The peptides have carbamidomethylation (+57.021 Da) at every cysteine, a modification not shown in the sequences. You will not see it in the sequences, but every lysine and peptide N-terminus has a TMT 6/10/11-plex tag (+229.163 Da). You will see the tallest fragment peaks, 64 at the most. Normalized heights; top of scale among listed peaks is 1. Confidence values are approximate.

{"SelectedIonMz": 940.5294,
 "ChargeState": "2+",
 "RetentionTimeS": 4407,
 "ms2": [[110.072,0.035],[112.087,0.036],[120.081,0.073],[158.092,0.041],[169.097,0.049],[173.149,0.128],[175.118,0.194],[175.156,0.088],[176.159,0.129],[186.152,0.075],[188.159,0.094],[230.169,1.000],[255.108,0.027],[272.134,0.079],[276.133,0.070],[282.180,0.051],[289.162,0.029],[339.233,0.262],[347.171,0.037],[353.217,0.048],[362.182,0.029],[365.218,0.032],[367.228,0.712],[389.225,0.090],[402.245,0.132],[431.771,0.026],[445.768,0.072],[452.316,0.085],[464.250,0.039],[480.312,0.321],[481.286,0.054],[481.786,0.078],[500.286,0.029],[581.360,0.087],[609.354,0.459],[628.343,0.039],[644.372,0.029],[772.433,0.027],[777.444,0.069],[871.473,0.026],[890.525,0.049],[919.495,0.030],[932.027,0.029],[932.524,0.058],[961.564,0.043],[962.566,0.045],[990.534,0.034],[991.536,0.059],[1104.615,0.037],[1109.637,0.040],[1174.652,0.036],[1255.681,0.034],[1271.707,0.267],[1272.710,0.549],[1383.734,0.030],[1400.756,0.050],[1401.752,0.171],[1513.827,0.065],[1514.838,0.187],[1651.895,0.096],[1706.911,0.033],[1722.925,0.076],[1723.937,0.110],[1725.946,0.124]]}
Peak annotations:
175.118	y1
289.162	y2
402.245	y3
644.372	y5
772.433	y6
919.495	y7
990.534	y8
1174.652	y10
1271.707	y11
1400.756	y12
1513.827	y13
367.228	b1
480.312	b2
609.354	b3
777.444	b5
890.525	b6
961.564	b7
481.286	b7^2
158.092	y1-NH3
272.134	y2-NH3
1383.734	y12-NH3
339.233	a1
452.316	a2
581.360	a3
169.097	int PA
276.133	int FQ
282.180	int PAL
347.171	int AFQ
353.217	int PALA
500.286	int PALAF
628.343	int PALAFQ
110.072	imm. H
112.087	imm. R-NH3
120.081	imm. F
230.169	whole tag
962.566	b7 isotope
Candidate: HLEPALAFQLELNR
Estimated probability: 99%
Runners-up: -
Mods: only the fixed ones
Elemental formula: C83[13C]4H139N22[15N]O23
Monoisotopic mass: 1879.0519 Da
Error: -4.1 ppm
Bonds covered: 12 of 13
Protein: Acetyl-CoA carboxylase 1 (Acaca, Q5SWU9)
Precursor neutral mass: 1879.044 Da

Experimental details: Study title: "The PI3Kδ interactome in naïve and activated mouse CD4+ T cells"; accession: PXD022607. Sample from Mus musculus. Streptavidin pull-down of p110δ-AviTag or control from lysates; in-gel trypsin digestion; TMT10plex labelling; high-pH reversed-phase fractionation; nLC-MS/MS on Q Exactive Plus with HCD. Experimental condition: material: CD4+ T cell blasts; extract: streptavidin affinity purification; mixed: p110δ-AviTag vs control pull-down, unstimulated vs TCR-stimulated. The digestion used trypsin. Fragmentation was carried out by HCD, with Q Exactive Plus as the instrument.